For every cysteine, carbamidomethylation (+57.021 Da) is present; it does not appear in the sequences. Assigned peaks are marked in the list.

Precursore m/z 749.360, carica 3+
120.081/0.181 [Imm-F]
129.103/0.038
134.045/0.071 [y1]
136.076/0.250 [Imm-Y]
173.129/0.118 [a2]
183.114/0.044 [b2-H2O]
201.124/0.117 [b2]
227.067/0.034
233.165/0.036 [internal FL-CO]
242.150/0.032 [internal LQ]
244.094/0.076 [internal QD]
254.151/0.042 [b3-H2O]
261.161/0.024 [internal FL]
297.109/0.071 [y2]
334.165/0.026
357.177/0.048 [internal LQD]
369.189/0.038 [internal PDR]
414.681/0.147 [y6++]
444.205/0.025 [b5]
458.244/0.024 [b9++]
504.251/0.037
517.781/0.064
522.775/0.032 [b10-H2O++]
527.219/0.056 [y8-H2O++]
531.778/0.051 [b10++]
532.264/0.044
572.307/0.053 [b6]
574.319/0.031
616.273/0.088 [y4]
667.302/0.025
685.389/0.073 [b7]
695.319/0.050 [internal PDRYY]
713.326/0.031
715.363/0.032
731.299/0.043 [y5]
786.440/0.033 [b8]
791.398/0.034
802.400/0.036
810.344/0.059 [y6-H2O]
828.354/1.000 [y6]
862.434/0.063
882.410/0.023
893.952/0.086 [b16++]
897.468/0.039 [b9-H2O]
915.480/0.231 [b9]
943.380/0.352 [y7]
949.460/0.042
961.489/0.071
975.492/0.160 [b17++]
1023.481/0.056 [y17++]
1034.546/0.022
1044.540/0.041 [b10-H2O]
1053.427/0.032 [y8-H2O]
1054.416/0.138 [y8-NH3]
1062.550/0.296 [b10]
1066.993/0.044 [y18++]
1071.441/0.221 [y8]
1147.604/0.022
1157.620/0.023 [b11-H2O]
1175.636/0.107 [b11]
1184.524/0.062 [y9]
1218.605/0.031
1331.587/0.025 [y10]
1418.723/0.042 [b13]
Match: LSAGDKLTEFLQDPDRYYD, confident, 99%
Formula: C100H148N24O35 | Organism: Homo sapiens | Measured neutral mass: 2245.058 Da | Order not shown by the fragments: A3-D5

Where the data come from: The sample was obtained from Homo sapiens. The fragments were produced by HCD.